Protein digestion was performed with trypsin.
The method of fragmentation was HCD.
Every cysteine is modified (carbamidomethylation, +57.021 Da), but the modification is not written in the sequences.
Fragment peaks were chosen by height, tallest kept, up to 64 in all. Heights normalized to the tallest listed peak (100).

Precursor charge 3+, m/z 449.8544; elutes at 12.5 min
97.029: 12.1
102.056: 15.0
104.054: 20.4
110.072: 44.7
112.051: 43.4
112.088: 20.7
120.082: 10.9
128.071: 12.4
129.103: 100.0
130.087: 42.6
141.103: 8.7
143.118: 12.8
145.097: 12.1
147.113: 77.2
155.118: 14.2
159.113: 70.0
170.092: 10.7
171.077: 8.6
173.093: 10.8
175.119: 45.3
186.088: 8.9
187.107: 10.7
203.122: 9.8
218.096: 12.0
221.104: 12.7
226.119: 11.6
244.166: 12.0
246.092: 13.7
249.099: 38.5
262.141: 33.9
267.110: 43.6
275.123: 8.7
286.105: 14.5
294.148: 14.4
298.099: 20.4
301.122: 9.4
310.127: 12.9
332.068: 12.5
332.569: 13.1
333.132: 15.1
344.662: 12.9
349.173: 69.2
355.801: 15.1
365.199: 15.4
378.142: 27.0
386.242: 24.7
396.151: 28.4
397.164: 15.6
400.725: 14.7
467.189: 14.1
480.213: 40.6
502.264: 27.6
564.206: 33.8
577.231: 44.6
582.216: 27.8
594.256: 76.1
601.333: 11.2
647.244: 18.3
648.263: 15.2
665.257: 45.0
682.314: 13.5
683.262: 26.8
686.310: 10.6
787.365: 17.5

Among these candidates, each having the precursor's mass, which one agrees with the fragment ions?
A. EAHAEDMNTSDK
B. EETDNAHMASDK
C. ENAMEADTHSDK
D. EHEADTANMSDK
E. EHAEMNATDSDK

The answer is D. Count the b and y ions that match: 3 for A, 4 for B, 4 for C, 10 for D and 5 for E.

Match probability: 99%
Ions assigned:
ion	m/z
a1	102.056
immonium M	104.054
immonium H	110.072
y1-H2O	129.103
y1-NH3	130.087
TA-CO internal	145.097
y1	147.113
TA internal	173.093
AN internal	186.088
NM-CO internal	218.096
NM internal	246.092
b2-H2O	249.099
y2	262.141
b2	267.110
b6-H2O^2	333.132
y3	349.173
b3-H2O	378.142
b3	396.151
b4	467.189
y4	480.213
b5-H2O	564.206
y5-NH3	577.231
b5	582.216
y5	594.256
y6-NH3	648.263
b6-H2O	665.257
b6	683.262